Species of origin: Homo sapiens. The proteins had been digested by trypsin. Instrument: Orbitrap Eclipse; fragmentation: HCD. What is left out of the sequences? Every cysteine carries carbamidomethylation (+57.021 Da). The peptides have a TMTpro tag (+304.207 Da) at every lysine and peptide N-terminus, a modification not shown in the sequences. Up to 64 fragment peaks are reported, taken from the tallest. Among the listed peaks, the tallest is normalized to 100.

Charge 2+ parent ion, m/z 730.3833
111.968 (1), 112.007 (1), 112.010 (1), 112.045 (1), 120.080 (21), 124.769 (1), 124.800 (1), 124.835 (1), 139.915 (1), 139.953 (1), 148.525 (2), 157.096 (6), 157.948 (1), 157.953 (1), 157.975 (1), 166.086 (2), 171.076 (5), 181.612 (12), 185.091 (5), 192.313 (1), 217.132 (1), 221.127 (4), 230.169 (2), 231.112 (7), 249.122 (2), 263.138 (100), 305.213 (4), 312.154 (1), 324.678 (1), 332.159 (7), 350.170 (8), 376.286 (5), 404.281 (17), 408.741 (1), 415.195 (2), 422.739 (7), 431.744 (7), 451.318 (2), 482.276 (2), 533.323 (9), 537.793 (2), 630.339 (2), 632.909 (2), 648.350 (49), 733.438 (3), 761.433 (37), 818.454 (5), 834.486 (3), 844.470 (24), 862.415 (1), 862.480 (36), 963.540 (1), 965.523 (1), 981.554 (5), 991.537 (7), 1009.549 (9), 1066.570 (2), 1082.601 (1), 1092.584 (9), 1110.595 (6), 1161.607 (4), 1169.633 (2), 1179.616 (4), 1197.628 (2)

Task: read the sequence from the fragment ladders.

Since the precursor at m/z 730.3833 has charge 2+, its neutral mass is 1458.752 Da.

The y ladder begins at 19.018 (water plus a proton) and is read from the C-terminus:
y1 166.086: +147.068 = F
y2 263.138: +97.052 = P
y3 350.170: +87.032 = S
Subtract the last y ion from the whole peptide (MH+): 1109.59 = an open gap

Reading the b ions from the N-terminus, with a proton (1.007) as the start:
b1 404.281: +403.274 = V with the terminal +304.21
b2 533.323: +129.042 = E
b3 648.350: +115.027 = D
b4 761.433: +113.083 = L/I
b5 862.480: +101.047 = T
b6 1009.549: +147.069 = F
b7 1110.595: +101.046 = T
b8 1197.628: +87.033 = S
Taking water and the last b ion from MH+ leaves 244.12 = a mass that would fit F + P, or L/I + M

Assigned peptide VEDLTFTSPF, theoretical mass 1458.757 Da. Note that the steps do not separate L from I.

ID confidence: 0.99
Peak annotations:
120.080: Imm-F
157.096: SP-CO internal
166.086: y1
185.091: SP internal
221.127: TF-CO internal
231.112: TF-H2O internal
249.122: TF internal
263.138: y2
305.213: cleaved tag
332.159: y3-H2O
350.170: y3
376.286: a1
404.281: b1
533.323: b2
630.339: b3-H2O
648.350: b3
733.438: a4
761.433: b4
834.486: a5
844.470: b5-H2O
862.480: b5
981.554: a6
991.537: b6-H2O
1009.549: b6
1082.601: a7
1092.584: b7-H2O
1110.595: b7
1169.633: a8
1179.616: b8-H2O
1197.628: b8